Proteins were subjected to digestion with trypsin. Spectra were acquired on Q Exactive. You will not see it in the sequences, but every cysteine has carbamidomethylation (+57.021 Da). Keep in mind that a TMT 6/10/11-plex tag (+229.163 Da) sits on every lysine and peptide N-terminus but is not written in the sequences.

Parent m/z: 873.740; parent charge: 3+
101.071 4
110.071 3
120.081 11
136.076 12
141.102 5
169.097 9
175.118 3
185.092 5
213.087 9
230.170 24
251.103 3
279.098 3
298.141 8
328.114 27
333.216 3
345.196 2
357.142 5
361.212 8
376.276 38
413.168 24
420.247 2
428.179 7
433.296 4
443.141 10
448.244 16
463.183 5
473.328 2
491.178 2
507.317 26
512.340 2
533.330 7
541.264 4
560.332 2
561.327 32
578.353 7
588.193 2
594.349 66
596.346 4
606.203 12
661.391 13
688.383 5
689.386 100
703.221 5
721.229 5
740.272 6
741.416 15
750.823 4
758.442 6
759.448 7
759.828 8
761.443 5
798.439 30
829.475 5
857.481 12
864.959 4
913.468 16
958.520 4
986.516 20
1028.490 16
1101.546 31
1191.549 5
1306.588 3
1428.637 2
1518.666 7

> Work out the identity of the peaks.
y1 +K 376.276, y2 +M 507.317, y3 +S 594.349, y4 +F 741.416, y5 +G 798.439, y6 +D 913.468, y7 +D 1028.490, y8 +Y 1191.549, y9 +D 1306.588, y11 +PD 1518.666, y11(2+) 759.828, b1 +M 361.212, b2 +S 448.244, b3 +I 561.327, b4 +Q 689.386, b6 +PA 857.481, b7 +E 986.516, b8 +D 1101.546, y11-H2O(2+) 750.823, a1 333.216, a2 420.247, a3 533.330, a4 661.391, a7 958.520, int. PA-CO 141.102, int. PA 169.097, int. DP-CO 185.092, int. DP 213.087, int. DY-CO 251.103, int. DY 279.098, int. PAE 298.141, int. DPD 328.114, int. PAED 413.168, int. DPDD 443.141, int. PDDY 491.178, int. PDDYD 606.203, int. PDDYDD 721.229, immonium Q 101.071, immonium F 120.081, immonium Y 136.076, tag ion 230.170

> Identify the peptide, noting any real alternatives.
1) MSIQPAEDPDDYDDGFSMK [99%]